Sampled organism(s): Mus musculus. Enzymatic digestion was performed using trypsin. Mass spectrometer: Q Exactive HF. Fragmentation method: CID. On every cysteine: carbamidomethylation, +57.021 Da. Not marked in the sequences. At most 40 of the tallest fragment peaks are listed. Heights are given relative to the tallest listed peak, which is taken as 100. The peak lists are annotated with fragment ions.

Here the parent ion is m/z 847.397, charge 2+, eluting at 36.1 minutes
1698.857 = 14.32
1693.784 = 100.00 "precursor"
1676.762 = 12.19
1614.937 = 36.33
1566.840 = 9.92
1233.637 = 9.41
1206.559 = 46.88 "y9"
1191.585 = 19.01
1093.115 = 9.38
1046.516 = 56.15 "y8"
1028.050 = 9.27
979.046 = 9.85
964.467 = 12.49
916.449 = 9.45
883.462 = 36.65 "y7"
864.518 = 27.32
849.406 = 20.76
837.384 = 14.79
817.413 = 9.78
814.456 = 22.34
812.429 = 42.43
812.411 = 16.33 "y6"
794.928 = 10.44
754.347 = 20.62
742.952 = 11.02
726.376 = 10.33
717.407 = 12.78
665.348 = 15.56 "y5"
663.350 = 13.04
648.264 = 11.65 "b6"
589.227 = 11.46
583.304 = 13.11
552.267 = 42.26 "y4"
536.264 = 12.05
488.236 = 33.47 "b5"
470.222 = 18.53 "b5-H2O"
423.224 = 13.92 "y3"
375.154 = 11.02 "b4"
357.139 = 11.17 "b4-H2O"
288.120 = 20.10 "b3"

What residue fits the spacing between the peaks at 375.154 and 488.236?
With a residue mass of 113.084, leucine or isoleucine (L/I) matches the gap of 113.082.

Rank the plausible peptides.
#1 TGESLCYAFIEFEK (prob. 99%)

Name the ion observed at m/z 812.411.
The peak at m/z 812.411 is assigned to y6, which represents the last 6 residues (FIEFEK), charge 1+.

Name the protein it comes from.
Peptidyl-prolyl cis-trans isomerase-like 4 (Ppil4, Q9CXG3), residues 277 to 290.

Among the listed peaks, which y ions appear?
y3, y4, y5, y6, y7, y8 and y9.

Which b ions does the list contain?
b3, b4, b5 and b6.